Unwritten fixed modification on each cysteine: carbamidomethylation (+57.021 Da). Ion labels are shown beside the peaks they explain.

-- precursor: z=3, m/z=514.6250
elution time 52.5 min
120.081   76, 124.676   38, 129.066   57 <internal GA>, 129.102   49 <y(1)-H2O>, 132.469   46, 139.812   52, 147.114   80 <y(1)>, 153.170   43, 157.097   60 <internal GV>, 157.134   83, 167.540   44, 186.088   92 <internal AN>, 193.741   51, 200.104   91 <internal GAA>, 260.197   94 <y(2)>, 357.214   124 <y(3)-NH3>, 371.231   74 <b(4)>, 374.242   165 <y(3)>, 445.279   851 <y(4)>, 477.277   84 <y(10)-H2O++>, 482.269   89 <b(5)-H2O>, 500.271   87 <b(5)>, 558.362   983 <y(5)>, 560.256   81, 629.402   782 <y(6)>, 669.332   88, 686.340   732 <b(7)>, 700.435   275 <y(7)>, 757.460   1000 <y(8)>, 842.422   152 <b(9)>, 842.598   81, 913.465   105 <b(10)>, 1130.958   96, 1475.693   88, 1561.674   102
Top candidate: LGVTQ(+0.98)ADVGAALANLK, confident
Elemental formula: C67H116N18O23
Monoisotopic mass: 1540.8461 Da
Mass error: +4.6 ppm
Cleavages seen: 11 of 15
Source protein: POU domain, class 4, transcription factor 3 (POU4F3, Q15319)
Position in protein: 201-216
Observed mass: 1540.853 Da

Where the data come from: The sample originates from Homo sapiens. Digest: trypsin. MS2 fragmentation method: HCD.